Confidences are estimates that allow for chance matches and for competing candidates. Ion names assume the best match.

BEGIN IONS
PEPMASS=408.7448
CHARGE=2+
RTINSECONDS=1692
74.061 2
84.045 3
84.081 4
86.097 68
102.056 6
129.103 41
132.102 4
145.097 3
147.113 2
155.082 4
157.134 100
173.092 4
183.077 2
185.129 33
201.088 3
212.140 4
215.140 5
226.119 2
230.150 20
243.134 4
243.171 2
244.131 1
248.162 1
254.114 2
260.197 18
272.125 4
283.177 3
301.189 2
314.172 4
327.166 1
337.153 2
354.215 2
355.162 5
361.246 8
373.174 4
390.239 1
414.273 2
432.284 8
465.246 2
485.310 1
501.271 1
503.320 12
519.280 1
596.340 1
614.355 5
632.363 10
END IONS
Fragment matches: 132.102 is y1 | 260.197 is y2 | 361.246 is y3 | 432.284 is y4 | 503.320 is y5 | 632.363 is y6 | 185.129 is b2 | 314.172 is b3 | 243.171 is y2-NH3 | 414.273 is y4-H2O | 485.310 is y5-H2O | 614.355 is y6-H2O | 157.134 is a2 | 145.097 is internal-AT-CO | 155.082 is internal-AT-H2O | 173.092 is internal-AT | 183.077 is internal-EA-H2O | 201.088 is internal-EA | 212.140 is internal-TK-H2O | 215.140 is internal-LE-CO | 226.119 is internal-AAT-H2O | 230.150 is internal-TK | 243.134 is internal-LE | 244.131 is internal-AAT | 254.114 is internal-EAA-H2O | 272.125 is internal-EAA | 283.177 is internal-ATK-H2O | 301.189 is internal-ATK | 373.174 is internal-EAAT | 74.061 is imm(T) | 84.045 is imm(E-H2O) | 84.081 is imm(K-NH3) | 86.097 is imm(L/I) | 102.056 is imm(E)
Proposed peptide: ALEAATKI (99%)
Modified residues: none | Formula: C36H65N9O12 | Calculated monoisotopic mass: 815.4753 Da | Precursor mass error: -0.3 ppm | Intensity explained: 85% | Bond coverage: 6 of 7 | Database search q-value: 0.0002 | Protein match: 60S ribosomal protein L8 (FUG_LOCUS660, A0A2H3FLG9) | Location: 255-262 | Precursor neutral mass: 815.475 Da

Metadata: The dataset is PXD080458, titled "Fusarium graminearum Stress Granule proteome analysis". Derived from Fusarium graminearum. Sample conditions: extract: stress granule-enriched fraction. Enzyme used for proteolysis: trypsin. Source instrument: Q Exactive.